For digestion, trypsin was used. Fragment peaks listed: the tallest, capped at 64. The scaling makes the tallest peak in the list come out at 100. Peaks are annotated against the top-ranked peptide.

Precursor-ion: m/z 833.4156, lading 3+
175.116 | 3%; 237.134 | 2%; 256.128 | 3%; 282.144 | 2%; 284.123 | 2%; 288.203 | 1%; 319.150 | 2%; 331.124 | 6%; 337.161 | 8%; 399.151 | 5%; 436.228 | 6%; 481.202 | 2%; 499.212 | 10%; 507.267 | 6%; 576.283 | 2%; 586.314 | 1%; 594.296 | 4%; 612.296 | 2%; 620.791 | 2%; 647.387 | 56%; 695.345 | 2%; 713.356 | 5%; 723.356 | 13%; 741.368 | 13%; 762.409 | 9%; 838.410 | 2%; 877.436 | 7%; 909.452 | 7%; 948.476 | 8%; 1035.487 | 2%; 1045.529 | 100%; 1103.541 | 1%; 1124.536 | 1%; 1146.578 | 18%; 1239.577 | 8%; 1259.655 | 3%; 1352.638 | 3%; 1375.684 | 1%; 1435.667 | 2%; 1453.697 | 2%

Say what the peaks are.
175.116 → y1
237.134 → internal HV
256.128 → internal PAS
284.123 → internal PAD
288.203 → y2
319.150 → b3-H2O
331.124 → internal SGAD
337.161 → b3
399.151 → internal PADD
436.228 → b4
499.212 → internal PASGAD
507.267 → b5
576.283 → b6-H2O
594.296 → b6
647.387 → y5
723.356 → y13²⁺
741.368 → b7
762.409 → y6
838.410 → b8
877.436 → y7
909.452 → b9
948.476 → y8
1035.487 → b11-H2O
1045.529 → y9
1124.536 → b12
1146.578 → y10
1239.577 → b13
1259.655 → y11
1352.638 → b14
1435.667 → b15-H2O
1453.697 → b15

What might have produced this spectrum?
#1 AQHVASFPASGADLTPADDPYVLR (0.99)

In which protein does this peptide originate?
PH domain-containing protein (SMACR_06313, A0A8S9A2Y7), residues 169 to 192.

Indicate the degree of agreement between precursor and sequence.
The theoretical m/z is 833.4152, which gives an error of +0.5 ppm.